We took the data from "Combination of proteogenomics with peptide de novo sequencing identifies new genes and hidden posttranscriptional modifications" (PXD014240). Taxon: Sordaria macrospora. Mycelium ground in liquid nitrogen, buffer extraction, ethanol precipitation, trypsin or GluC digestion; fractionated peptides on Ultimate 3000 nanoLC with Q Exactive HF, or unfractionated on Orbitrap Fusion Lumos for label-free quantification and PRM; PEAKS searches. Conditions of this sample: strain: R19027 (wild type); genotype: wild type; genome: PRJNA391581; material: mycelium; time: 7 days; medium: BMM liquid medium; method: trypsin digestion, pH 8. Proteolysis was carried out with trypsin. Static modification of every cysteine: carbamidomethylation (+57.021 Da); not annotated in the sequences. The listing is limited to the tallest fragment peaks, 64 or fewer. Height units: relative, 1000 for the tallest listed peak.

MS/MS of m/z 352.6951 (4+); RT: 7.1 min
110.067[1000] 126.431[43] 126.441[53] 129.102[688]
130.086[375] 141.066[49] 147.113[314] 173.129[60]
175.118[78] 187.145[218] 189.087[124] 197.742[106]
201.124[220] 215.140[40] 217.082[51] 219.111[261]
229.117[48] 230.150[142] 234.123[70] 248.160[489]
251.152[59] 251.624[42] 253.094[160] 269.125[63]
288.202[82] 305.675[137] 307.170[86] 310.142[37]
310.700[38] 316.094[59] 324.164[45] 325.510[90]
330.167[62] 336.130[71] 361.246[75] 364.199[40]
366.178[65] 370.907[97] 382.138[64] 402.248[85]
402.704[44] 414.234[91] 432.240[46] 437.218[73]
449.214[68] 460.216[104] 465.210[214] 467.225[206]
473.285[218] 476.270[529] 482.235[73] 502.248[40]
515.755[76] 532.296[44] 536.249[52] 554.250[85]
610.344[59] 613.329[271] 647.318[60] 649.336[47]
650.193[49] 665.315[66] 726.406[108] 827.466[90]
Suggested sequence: KSEHVTLHDITK - confident
Mods: none
Elemental formula: C61H102N18O20
Theoretical neutral mass: 1406.7518 Da
Error: -0.3 ppm
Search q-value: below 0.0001
Source protein: Transcription initiation factor TFIID subunit 1 histone acetyltransferase domain-containing protein (SMACR_05803, A0A8S8ZGE4)
Residues: 690-701
Taxon: Sordaria macrospora
Measured neutral mass: 1406.751 Da
Order not shown by the fragments: K1-E3
Peak identities:
* 129.102 = y1-H2O
* 476.270 = y4
* 248.160 = y2
* 130.086 = y1-NH3
* 147.113 = y1
* 613.329 = y5
* 465.210 = b4-NH3
* 467.225 = int. EHVT
* 230.150 = y2-H2O
* 726.406 = y6
* 414.234 = y7 2+
* 827.466 = y7
* 307.170 = y5 2+
* 515.755 = b9-NH3 2+
* 361.246 = y3
* 482.235 = b4
* 665.315 = b6-NH3
* 366.178 = int. EHV
* 330.167 = int. DIT
* 532.296 = y9 2+